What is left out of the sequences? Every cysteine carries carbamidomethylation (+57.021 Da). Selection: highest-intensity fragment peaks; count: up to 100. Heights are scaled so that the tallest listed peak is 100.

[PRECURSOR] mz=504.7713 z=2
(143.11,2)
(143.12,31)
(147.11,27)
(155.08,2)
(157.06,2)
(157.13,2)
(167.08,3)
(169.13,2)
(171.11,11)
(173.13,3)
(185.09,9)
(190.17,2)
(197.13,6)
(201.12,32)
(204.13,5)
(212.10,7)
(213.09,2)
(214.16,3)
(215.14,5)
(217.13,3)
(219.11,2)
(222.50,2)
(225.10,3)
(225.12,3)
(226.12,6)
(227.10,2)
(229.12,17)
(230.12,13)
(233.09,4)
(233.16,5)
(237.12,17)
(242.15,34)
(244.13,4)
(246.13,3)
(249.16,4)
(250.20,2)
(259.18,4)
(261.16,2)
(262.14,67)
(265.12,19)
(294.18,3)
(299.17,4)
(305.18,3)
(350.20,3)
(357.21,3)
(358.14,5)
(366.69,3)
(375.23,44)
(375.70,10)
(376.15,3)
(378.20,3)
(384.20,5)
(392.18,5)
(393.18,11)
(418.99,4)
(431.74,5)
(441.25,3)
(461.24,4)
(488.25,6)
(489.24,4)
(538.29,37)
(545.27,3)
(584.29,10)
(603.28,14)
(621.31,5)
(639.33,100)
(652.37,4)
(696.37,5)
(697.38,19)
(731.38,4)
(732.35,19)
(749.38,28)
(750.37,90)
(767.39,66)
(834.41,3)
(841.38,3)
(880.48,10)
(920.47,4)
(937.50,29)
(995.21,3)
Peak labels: 147.11 is y1, 262.14 is y2, 375.23 is y3, 538.29 is y4, 639.33 is y5, 767.39 is y6, 384.20 is y6^2+, 880.48 is y7, 937.50 is y8, 242.15 is b3, 244.13 is y2-H2O, 357.21 is y3-H2O, 749.38 is y6-H2O, 750.37 is y6-NH3, 431.74 is y7-H2O^2+, 920.47 is y8-NH3, 214.16 is a3, 143.12 is internal GL-CO, 171.11 is internal GL, 201.12 is internal LD-CO, 229.12 is internal LD, 237.12 is internal TY-CO, 265.12 is internal TY, 299.17 is internal GLQ, 378.20 is internal TYL, 392.18 is internal YLD, 393.18 is internal QTY
ID: AGLQTYLDK, probability 0.99
Elemental formula: C45H73N11O15; Theoretical neutral mass: 1007.5288 Da; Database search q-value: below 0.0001; Taxon: Bdellovibrio bacteriovorus; Residues whose order the peaks leave open: none

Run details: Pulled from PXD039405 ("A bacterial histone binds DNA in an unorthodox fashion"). Recorded for this sample: organism: Bdellovibrio bacteriovorus; material: cells; extract: whole cell extract; method: Q Exactive, HCD, 120 min gradient. Protease used: trypsin. The method of fragmentation was HCD.